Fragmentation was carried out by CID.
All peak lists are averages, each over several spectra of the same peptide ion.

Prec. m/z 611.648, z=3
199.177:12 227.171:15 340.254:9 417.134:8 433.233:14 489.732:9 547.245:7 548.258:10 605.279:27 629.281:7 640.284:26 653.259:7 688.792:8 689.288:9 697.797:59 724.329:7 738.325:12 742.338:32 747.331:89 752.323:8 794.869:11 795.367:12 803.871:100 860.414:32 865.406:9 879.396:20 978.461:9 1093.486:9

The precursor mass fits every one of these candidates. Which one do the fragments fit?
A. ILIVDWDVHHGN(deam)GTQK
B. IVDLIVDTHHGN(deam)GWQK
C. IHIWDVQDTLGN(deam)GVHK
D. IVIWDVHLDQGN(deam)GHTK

A, ILIVDWDVHHGN(deam)GTQK.

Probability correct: 98%
Fragment assignments: a2 at 199.177; b2 at 227.171; b3 at 340.254; int. DWD at 417.134; y4 at 433.233; y9²⁺ at 489.732; y10²⁺ at 547.245; y5 at 548.258; y6 at 605.279; y11²⁺ at 640.284; y12-H2O²⁺ at 688.792; y12-NH3²⁺ at 689.288; y12²⁺ at 697.797; y7-H2O at 724.329; y13-H2O²⁺ at 738.325; y7 at 742.338; y13²⁺ at 747.331; y14-H2O²⁺ at 794.869; y14-H2O²⁺ iso1 at 795.367; y14²⁺ at 803.871; y15²⁺ at 860.414; y8 at 879.396; y9 at 978.461; y10 at 1093.486